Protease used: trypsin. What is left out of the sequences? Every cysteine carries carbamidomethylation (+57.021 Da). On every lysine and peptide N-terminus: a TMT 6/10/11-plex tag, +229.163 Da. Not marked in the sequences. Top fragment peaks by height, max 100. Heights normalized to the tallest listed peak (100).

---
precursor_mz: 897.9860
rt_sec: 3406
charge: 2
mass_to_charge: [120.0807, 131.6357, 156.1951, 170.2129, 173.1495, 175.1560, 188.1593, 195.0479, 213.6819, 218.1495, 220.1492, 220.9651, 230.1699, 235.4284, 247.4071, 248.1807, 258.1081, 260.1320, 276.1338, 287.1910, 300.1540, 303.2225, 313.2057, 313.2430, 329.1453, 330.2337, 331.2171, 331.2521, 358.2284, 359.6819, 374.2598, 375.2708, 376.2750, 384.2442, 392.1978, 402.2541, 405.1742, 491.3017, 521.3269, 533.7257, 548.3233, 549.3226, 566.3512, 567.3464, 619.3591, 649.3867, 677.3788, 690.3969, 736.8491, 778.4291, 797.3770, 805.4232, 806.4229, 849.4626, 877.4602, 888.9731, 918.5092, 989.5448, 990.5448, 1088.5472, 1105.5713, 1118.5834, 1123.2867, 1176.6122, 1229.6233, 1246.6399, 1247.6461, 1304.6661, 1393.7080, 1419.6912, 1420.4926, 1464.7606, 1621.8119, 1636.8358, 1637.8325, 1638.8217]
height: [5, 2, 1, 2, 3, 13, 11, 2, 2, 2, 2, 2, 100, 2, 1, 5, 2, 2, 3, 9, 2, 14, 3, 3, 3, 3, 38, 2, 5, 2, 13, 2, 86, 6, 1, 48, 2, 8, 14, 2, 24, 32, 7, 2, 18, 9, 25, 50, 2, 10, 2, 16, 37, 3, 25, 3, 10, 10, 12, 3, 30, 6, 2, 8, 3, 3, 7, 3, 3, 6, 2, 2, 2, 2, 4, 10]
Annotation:
376.28: y1
491.30: y2
548.32: y3
619.36: y4
690.40: y5
805.42: y6
918.51: y7
989.54: y8
1118.58: y9
1246.64: y10
1393.71: y11
1464.76: y12
331.22: b1
402.25: b2
549.32: b3
677.38: b4
806.42: b5
877.46: b6
990.54: b7
1105.57: b8
1176.61: b9
1247.65: b10
1304.67: b11
1419.69: b12
384.24: b2-H2O
1088.55: b8-NH3
1229.62: b10-H2O
303.22: a1
374.26: a2
521.33: a3
649.39: a4
778.43: a5
849.46: a6
888.97: precursor-H2O²⁺
258.11: internal QE
276.13: internal FQ
300.15: internal ALD
329.15: internal QEA
405.17: internal FQE
120.08: immonium F
230.17: cleaved tag
Matches:
1) TAFQEALDAAGDK (firm, 99%)
Chemical formula: C73[13C]8H129N17[15N]2O26
Calculated mass: 1793.9565 Da
Mass error: +0.5 ppm
Bond coverage: 12 of 12
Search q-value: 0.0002
Organism: Homo sapiens
Stretches of unproven order: none